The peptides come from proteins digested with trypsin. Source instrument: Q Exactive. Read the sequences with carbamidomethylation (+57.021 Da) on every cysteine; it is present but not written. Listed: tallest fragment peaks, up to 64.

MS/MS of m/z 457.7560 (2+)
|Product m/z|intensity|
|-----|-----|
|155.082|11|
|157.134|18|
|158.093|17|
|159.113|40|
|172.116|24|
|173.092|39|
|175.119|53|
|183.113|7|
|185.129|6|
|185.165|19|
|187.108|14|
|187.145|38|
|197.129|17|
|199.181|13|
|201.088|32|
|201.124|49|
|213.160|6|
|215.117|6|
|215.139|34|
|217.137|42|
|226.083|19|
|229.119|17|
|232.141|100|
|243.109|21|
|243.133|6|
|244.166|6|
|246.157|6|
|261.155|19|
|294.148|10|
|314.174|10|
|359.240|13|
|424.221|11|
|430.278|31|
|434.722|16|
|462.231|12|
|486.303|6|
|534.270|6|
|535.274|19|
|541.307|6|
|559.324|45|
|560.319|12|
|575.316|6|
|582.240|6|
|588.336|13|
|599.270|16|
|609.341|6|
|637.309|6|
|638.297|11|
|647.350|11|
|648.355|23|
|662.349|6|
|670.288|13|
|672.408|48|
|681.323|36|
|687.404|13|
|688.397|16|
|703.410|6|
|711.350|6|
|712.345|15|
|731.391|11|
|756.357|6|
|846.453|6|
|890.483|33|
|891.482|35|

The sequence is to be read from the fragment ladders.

The precursor at m/z 457.7560 with charge 2+ has a neutral mass of 913.497 Da.

Stepping through the y ions from the C-terminus, beginning from water plus a proton (19.018):
y1 175.119: +156.101 = R
y2 246.157: +71.038 = A
y3 359.240: +113.083 = L/I
y4 430.278: +71.038 = A
y5 559.324: +129.046 = E
y6 672.408: +113.084 = L/I
Remaining mass between the last y ion and MH+: 242.10 = a gap that could be N + Q

These singly charged ions give only part of the sequence: (242.10 Da)LEALAR. L = Leu or Ile.

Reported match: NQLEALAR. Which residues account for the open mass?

NQ accounts for the 242.10 gap (calc. 242.102).
The peptide's calculated mass is 913.498 Da.

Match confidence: very strong
What each peak is: y1-NH3+ = 158.093, y1+ = 175.119, a2+ = 215.117, b2-NH3+ = 226.083, b2+ = 243.109, y2+ = 246.157, int(LEA) = 314.174, y3+ = 359.240, y4+ = 430.278, y5-H2O+ = 541.307, y5+ = 559.324, y6+ = 672.408